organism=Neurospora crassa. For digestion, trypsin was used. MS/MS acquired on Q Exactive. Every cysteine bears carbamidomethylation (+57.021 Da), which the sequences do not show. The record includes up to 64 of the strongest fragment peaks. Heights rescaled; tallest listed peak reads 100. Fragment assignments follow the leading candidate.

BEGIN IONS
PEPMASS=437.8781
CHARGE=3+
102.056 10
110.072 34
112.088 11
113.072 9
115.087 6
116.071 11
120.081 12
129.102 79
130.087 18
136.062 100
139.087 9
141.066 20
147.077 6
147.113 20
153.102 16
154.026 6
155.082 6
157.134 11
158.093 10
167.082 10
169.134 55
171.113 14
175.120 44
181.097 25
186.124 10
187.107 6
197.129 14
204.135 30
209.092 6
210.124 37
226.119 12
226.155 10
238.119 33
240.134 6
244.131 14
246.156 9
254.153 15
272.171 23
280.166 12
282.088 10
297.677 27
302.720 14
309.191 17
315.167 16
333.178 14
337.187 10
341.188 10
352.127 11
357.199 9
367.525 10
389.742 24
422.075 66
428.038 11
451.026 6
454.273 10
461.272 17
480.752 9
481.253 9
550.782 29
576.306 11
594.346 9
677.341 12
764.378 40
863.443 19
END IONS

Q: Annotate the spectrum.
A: 102.056 is Imm-E, 129.102 is y1-H2O, 130.087 is y1-NH3, 147.113 is y1, 153.102 is b2-H2O, 171.113 is b2, 186.124 is y2-H2O, 187.107 is y2-NH3, 204.135 is y2, 254.153 is b3-H3PO4, 315.167 is y3-H2O, 333.178 is y3, 352.127 is b3, 461.272 is y4, 480.752 is y9²⁺, 481.253 is y9²⁺ isotope, 550.782 is y11-H3PO4²⁺, 576.306 is y5, 677.341 is y6, 764.378 is y7, 863.443 is y8

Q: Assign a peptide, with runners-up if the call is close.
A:
  IGT(+79.97)PVSTDKEGK - 99%

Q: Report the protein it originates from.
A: Vesicle-mediated transporter (NCU01878, Q7SHC8), residues 97 to 108.

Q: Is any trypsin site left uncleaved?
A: Missed sites: 1, after K9.